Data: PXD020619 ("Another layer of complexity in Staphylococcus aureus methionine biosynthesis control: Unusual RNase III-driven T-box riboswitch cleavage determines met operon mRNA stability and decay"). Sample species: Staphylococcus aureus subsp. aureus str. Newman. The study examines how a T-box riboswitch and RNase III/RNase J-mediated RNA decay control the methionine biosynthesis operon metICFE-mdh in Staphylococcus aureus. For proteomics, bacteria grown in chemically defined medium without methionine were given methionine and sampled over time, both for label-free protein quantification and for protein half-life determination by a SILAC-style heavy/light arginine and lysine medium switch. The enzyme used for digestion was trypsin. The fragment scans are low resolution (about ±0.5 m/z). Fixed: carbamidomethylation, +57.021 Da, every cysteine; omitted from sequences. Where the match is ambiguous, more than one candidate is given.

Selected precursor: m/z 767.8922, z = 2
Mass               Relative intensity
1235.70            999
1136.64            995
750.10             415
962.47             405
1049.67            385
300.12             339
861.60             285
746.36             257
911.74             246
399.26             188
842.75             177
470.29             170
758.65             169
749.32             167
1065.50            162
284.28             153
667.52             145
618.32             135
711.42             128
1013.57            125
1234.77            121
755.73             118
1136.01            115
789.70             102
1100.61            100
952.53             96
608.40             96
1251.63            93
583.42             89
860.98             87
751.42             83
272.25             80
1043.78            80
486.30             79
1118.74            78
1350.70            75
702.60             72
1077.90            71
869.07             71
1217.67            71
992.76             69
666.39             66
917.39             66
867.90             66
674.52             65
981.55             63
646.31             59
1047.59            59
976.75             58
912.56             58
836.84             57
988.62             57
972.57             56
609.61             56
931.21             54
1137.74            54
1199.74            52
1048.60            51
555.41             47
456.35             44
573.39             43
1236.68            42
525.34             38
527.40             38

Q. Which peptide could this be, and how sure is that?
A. LWVSSTDYLADVR[+10.0083] 0.99

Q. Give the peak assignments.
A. y11+ = 1235.70; y10+ = 1136.64; y8+ = 962.47; y9+ = 1049.67; b2+ = 300.12; y7+ = 861.60; y6+ = 746.36; y3+ or b3+ = 399.26; y4+ = 470.29; b9+ = 1065.50; y2+ = 284.28; y11++ = 618.32; y12++ = 711.42; b8+ = 952.53; b11+ = 1251.63; y5+ = 583.42; a2+ = 272.25; b4+ = 486.30; b12+ = 1350.70; y11-H2O+ = 1217.67; b6+ = 674.52; b9-H2O+ = 1047.59; y10+ isotope = 1137.74; b5-H2O+ = 555.41; b5+ = 573.39; y11+ isotope = 1236.68; y9++ = 525.34

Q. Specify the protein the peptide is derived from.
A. Isoleucine--tRNA ligase (ileS, A6QG93), residues 620 to 632.

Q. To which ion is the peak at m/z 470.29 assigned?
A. The peak at m/z 470.29 is assigned to y4+, which represents the last 4 residues (ADVR), charge 1+.

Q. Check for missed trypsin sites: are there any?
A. Missed cleavages: none.